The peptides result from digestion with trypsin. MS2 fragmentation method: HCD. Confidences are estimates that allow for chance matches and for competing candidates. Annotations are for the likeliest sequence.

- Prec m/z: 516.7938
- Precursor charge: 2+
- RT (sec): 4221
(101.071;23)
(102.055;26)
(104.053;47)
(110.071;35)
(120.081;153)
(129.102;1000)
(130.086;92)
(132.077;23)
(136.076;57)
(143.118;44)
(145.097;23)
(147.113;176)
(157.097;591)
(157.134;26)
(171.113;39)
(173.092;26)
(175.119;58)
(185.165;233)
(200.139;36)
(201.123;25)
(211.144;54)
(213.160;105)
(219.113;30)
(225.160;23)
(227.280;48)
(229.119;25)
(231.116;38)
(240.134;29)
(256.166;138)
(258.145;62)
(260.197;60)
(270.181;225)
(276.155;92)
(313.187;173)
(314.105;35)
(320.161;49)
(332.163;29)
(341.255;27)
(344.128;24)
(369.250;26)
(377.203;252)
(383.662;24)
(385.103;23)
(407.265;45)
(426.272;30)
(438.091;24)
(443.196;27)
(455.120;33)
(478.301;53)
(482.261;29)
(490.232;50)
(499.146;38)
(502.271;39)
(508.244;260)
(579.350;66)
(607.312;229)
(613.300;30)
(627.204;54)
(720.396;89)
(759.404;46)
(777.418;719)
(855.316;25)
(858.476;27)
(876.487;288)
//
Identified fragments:
147.113 y1 +K
276.155 y2 +E
377.203 y3 +T
508.244 y4 +M
607.312 y5 +V
720.396 y6 +L
777.418 y7 +G
876.487 y8 +V
157.097 b1 +[Carbamyl]-L
256.166 b2 +V
313.187 b3 +G
426.272 b4 +L
130.086 y1-NH3
258.145 y2-H2O
490.232 y4-H2O
759.404 y7-H2O
858.476 y8-H2O
129.102 a1
143.118 internal GL-CO
171.113 internal GL
185.165 internal LV-CO
213.160 internal LV
231.116 internal VM
270.181 internal VGL
332.163 internal VMT
369.250 internal VGLV
102.055 imm. E
104.053 imm. M
Peptide candidates:
* [Carbamyl]-LVGLVMTEK: 0.85
* other: 0.15
PTMs: carbamylation on the N-terminus | Theoretical neutral mass: 1031.5685 Da | Explained intensity: 79% | Backbone bonds with an ion: 8 of 8 | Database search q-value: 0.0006 | Precursor neutral mass: 1031.573 Da | Residues whose order the peaks leave open: none